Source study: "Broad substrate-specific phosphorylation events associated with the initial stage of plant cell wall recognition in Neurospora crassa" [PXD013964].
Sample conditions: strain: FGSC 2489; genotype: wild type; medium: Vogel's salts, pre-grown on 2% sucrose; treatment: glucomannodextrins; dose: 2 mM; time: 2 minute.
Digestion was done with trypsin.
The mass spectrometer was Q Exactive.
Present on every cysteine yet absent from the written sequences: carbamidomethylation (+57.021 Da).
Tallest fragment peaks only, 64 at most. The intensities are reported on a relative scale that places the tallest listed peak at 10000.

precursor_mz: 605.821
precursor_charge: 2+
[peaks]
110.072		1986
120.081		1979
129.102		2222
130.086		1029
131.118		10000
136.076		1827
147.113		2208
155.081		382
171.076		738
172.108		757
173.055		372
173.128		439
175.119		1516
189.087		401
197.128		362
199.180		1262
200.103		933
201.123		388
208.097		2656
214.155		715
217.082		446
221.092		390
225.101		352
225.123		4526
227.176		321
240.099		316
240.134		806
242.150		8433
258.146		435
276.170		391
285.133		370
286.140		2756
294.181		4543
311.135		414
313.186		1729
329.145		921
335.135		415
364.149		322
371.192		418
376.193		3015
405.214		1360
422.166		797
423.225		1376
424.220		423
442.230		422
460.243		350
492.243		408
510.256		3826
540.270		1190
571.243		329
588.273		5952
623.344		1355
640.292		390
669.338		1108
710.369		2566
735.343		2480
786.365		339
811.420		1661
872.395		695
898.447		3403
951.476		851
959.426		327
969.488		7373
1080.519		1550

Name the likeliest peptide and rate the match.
{"LQASTSLSEFK": 0.99}

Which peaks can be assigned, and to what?
y(1) +K: 147.113
y(2) +F: 294.181
y(3) +E: 423.225
y(4) +S: 510.256
y(5) +L: 623.344
y(6) +S: 710.369
y(7) +T: 811.420
y(8) +S: 898.447
y(9) +A: 969.488
b(2) +LQ: 242.150
b(3) +A: 313.186
y(1)-H2O: 129.102
y(1)-NH3: 130.086
y(2)-H2O: 276.170
y(3)-H2O: 405.214
y(4)-H2O: 492.243
y(9)-H2O: 951.476
y(10)-NH3: 1080.519
y(10)-H2O^2+: 540.270
b(2)-NH3: 225.123
a(2): 214.155
internal-ST-H2O: 171.076
internal-QA-CO: 172.108
internal-SL-CO: 173.128
internal-ST: 189.087
internal-QA: 200.103
internal-SL: 201.123
internal-SE: 217.082
internal-SEF: 364.149
Imm-F: 120.081

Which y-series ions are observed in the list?
y1, y2, y3, y4, y5, y6, y7, y8 and y9.